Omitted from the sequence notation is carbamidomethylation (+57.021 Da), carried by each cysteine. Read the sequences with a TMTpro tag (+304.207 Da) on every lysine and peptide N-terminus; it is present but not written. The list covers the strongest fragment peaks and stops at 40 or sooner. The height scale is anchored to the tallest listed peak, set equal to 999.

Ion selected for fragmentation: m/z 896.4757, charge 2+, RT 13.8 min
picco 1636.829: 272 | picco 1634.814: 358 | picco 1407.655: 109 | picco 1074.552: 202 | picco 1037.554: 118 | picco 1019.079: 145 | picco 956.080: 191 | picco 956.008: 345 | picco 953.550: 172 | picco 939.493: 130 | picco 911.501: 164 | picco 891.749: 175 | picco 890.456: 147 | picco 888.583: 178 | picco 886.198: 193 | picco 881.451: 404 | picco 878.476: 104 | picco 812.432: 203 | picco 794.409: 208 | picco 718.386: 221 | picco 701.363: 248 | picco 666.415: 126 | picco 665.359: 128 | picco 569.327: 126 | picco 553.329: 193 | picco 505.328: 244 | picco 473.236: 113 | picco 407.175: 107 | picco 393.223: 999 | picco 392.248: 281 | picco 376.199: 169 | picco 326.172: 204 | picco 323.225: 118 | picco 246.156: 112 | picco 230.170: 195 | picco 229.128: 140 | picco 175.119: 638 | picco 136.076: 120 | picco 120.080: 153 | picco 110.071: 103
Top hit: SLCFVYPLDFAR
Assignment confidence: confident, 99%
Next best: none
PTMs: only the fixed ones | Chemical formula: C78[13C]7H127N17[15N]2O21S | Matched intensity: 59% | Backbone bonds with an ion: 9 of 11 | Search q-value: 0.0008 | Neutral mass: 1790.937 Da | Peptide ends: one end was not made by the enzyme
Assignments: y1 at 175.119, y2 at 246.156, y3 at 393.223, y6 at 718.386, y7 at 881.451, b1 at 392.248, b2 at 505.328, b3 at 665.359, b4 at 812.432, b5 at 911.501, b6 at 1074.552, y2-NH3 at 229.128, y3-NH3 at 376.199, y6-NH3 at 701.363, b4-H2O at 794.409, internal PLD at 326.172, internal CFV at 407.175, internal PLDF at 473.236, immonium F at 120.080, immonium Y at 136.076

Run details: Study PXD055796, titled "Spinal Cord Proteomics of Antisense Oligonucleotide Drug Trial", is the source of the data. The sample was prepared from Homo sapiens. Conditions of this sample: run type: fraction series; material: spinal cord tissue; extract: high-pH reversed-phase peptide fraction; fraction: 23. Enzymatic digestion was performed using trypsin. The fragmentation method was HCD, and the measurements were made on Orbitrap Astral.